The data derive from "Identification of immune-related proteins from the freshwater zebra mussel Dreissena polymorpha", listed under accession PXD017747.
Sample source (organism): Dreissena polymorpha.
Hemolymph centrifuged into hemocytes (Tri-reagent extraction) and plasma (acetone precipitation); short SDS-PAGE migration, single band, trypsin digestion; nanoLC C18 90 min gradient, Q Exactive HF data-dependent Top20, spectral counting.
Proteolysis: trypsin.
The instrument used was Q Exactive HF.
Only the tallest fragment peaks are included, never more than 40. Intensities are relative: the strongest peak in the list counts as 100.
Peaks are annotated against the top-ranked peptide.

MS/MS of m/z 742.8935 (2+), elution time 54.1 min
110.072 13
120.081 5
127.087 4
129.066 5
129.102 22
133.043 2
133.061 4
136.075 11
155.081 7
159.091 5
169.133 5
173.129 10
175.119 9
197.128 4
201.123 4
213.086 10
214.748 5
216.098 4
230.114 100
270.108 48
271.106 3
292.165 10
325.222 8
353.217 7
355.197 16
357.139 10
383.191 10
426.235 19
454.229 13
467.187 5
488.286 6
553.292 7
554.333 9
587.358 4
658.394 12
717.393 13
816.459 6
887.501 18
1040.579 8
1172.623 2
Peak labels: 127.087 int PG-CO, 129.066 b2, 133.061 y1, 136.075 immonium Y, 155.081 int PG, 169.133 int PV-CO, 197.128 int PV, 213.086 y2-NH3, 216.098 b3, 230.114 y2, 270.108 int PGD, 292.165 int YK, 325.222 int KPV, 357.139 int SPGD, 383.191 int PGDI, 426.235 y4, 454.229 int PGDIA, 467.187 b6-H2O, 488.286 int VYKP, 554.333 y5, 717.393 y6, 816.459 y7, 887.501 y8, 1172.623 y11
First choice: GASPGDIAVYKPVPN
Match probability: 0.99
Modifications: none; Formula: C67H105N17O21; Precursor error: +3.6 ppm; Species: Dreissena polymorpha; Peptide ends: one end was not made by the enzyme; Order taken from the database: G1-A2, G5-I7, P12-V13